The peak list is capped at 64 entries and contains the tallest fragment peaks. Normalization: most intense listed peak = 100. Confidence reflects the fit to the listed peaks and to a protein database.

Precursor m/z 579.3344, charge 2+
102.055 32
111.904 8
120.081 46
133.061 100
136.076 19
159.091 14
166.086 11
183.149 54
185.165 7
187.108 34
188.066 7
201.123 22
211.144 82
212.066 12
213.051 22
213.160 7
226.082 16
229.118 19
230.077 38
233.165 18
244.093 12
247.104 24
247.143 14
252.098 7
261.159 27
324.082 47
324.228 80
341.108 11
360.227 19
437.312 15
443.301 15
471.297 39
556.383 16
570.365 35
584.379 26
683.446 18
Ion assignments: 102.055 (imm E), 120.081 (imm F), 133.061 (y1), 183.149 (a2), 201.123 (internal-VE-CO), 211.144 (b2), 226.082 (internal-EN-H2O), 229.118 (internal-VE), 230.077 (y2-NH3), 233.165 (internal-LF-CO), 244.093 (internal-EN), 247.104 (y2), 247.143 (internal-FV), 261.159 (internal-LF), 324.228 (b3), 360.227 (internal-LFV), 437.312 (b4), 471.297 (internal-PILF), 556.383 (a5), 570.365 (internal-PILFV), 584.379 (b5), 683.446 (b6)
Putative peptide: LPILFVVENN
Confidence in the match: confident, 99%
Modified residues: none
Chemical formula: C55H88N12O15
Theoretical neutral mass: 1156.6492 Da
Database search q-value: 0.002
Organism: Synechococcus elongatus
Observed mass: 1156.654 Da
Order not fixed by the main ion series: L1-P2, V7-E8

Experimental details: Species: Synechococcus elongatus PCC 7942 = FACHB-805. The sample: strain: PCC 7942; material: isolated thylakoid membranes; genotype: wild type; medium: BG11; treatment: growth light (40 µmol photons m-2 s-1); time: 14 days. Peptides were generated by digestion with trypsin. Measured on Q Exactive.